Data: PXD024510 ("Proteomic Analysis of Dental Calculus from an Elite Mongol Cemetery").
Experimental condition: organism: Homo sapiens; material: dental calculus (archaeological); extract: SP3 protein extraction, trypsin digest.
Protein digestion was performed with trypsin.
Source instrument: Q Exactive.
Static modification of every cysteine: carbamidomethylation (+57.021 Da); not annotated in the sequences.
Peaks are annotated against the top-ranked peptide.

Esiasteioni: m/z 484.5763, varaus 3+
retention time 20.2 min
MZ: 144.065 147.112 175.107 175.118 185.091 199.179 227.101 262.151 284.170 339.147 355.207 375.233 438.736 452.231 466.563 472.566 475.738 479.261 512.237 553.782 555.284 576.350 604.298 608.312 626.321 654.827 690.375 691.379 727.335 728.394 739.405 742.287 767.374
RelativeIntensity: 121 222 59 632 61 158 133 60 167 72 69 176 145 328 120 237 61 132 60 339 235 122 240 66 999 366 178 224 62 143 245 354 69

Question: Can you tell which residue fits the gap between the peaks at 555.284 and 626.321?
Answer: Gap 71.037: alanine (A), residue mass 71.037.

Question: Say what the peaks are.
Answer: 147.112 [y(1) +K]; 284.170 [y(2) +H]; 355.207 [y(3) +A]; 555.284 [y(5) +AE]; 626.321 [y(6) +A]; 739.405 [y(7) +I]; 438.736 [y(8)^2 +H]; 553.782 [y(10)^2 +TE]; 604.298 [y(11)^2 +T]; 654.827 [y(12)^2 +T]; 144.065 [b(1) +(ac)-T]; 608.312 [y(6)-H2O]; 227.101 [b(2)-H2O]

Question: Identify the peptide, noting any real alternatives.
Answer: (ac)-TTTTEHIAAEAHK - firm, 99%

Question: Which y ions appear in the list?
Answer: y1, y2, y3, y5, y6, y7, y8, y10, y11 and y12.

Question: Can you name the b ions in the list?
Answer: b1.

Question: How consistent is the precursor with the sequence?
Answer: Calculated m/z: 484.5757; error: +1.3 ppm.

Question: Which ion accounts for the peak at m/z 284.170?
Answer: The signal at m/z 284.170 is annotated y(2): the last 2 residues (HK), charge 1+.